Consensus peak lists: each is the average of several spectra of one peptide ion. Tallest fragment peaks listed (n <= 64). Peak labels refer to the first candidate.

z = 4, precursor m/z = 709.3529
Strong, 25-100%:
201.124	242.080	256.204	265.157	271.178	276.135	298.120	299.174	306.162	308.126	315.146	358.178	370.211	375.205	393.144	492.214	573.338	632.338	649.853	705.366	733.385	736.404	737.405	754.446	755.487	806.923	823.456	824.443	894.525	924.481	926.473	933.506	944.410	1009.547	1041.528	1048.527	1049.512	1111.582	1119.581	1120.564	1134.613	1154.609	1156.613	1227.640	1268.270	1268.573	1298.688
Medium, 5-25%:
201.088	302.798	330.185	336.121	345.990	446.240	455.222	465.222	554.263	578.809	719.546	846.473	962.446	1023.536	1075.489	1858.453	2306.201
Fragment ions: 573.338 is y5+, 823.456 is y7+ +LH, 894.525 is y8+ +A, 1009.547 is y9+ +D, 1156.613 is y10+ +F, 578.809 is y10++, 1227.640 is y11+ +A, 1298.688 is y12+ +A, 649.853 is y12++, 806.923 is y14++ +WQ, 276.135 is b2+ +QF, 375.205 is b3+ +V, 446.240 is b4+ +A, 962.446 is b9+, 1075.489 is b10+ +L, 705.366 is y13-NH3++, 358.178 is b3-NH3+, 944.410 is b9-H2O+, 465.222 is int. HAQQ
Best candidate: QFVAEQGDSLFWQAAFDALHAQQVK
Confidence: 99%
Mods: none; Chemical formula: C130H188N34O38; Bonds covered: 13 of 24; Source protein: 4-alpha-glucanotransferase (malQ, P15977); Organism: Escherichia coli; Order taken from the database: Q1-F2, E5-S9, W12-Q13, L19-H20, A21-K25

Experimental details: In terms of species, the sample is from Escherichia coli. Fragmentation mode: HCD.